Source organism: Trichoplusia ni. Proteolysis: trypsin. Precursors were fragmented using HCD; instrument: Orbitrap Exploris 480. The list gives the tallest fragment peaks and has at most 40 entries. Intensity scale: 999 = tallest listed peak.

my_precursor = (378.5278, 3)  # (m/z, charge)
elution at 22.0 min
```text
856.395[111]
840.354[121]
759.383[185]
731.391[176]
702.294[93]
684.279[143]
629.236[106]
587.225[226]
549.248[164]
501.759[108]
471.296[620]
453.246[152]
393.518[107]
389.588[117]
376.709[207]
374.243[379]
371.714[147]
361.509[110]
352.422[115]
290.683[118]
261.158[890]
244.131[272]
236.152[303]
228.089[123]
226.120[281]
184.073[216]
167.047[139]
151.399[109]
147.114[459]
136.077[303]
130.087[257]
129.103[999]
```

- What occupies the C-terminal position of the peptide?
  Residue: lysine (K).

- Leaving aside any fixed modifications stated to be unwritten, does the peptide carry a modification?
  No modification to report.

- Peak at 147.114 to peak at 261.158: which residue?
  The gap comes to 114.044. The residue that fits is asparagine (N), residue mass 114.043.

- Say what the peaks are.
  y1 +K = 147.114, y2 +N = 261.158, y3 +L = 374.243, y4 +P = 471.296, y4^2 = 236.152, y6^2 +RD = 371.714, y7^2 +Y = 453.246, y1-H2O = 129.103, y1-NH3 = 130.087, y2-NH3 = 244.131, y8-NH3^2 = 501.759, b7-NH3 = 856.395, internal-NYRD = 549.248, Y immonium = 136.077

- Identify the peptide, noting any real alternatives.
  1. NNYRDPLNK (very strong)

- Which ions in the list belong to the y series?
  y1, y2, y3, y4, y6 and y7.

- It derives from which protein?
  non-specific serine/threonine protein kinase (LOC113495656, A0A7E5VPP5), residues 48 to 56.

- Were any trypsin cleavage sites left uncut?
  missed=1; after R4.

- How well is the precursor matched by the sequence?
  Against the calculated m/z of 378.5281, the error is -0.8 ppm.